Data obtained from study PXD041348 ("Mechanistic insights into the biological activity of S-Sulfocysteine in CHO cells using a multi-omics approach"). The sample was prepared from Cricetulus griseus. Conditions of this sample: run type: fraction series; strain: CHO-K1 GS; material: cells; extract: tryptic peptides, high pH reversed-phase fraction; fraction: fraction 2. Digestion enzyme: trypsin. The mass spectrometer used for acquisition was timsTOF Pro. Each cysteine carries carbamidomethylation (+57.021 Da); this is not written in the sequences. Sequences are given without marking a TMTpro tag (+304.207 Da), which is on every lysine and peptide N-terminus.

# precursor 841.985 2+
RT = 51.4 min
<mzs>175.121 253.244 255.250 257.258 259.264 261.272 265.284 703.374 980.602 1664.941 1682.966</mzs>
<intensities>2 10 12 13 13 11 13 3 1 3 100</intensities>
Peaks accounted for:
175.121	y1 +R
703.374	y6
980.602	b3 +KQD
1682.966	parent
Assignment: KQDAESLQR
Reliability: good
Mods: only the fixed ones
Elemental formula: C59[13C]14H125N17[15N]4O23
Intensity explained: 59%
Backbone bonds with an ion: 2 of 8
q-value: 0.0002
Order not shown by the fragments: K1-D3, A4-Q8